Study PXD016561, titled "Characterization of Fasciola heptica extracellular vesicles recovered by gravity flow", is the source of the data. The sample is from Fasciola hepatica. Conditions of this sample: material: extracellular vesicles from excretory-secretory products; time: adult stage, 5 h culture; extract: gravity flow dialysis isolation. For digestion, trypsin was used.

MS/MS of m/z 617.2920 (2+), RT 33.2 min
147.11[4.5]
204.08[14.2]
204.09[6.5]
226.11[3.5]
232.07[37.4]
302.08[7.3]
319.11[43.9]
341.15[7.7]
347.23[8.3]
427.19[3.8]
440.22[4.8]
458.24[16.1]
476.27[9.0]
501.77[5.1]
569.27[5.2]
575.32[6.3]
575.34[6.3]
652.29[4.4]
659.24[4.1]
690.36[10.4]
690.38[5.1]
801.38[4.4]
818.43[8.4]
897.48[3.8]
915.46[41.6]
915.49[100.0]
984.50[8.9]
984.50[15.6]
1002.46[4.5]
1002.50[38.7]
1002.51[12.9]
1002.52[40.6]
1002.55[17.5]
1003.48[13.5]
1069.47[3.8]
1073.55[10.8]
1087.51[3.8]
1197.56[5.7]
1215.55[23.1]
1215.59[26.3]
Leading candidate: C[Carbamidomethyl]ASPQDVETVK, near certain
PTMs: carbamidomethylation on C1 | Calculated monoisotopic mass: 1232.5707 Da | Error: -1.0 ppm | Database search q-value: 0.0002 | Protein match: Trematode PH-like domain-containing protein (D915_000506, A0A2H1CY76) | Position in protein: 117-127 | Precursor neutral mass: 1232.569 Da
Identified fragments: 147.11 (y(1) +K), 347.23 (y(3) +TV), 476.27 (y(4) +E), 575.34 (y(5) +V), 690.36 (y(6) +D), 818.43 (y(7) +Q), 915.49 (y(8) +P), 458.24 (y(8) 2+), 1002.51 (y(9) +S), 1073.55 (y(10) +A), 232.07 (b(2) +C[Carbamidomethyl]A), 319.11 (b(3) +S), 659.24 (b(6) +PQD), 897.48 (y(8)-H2O), 984.50 (y(9)-H2O), 1069.47 (b(10)-H2O), 204.08 (a(2))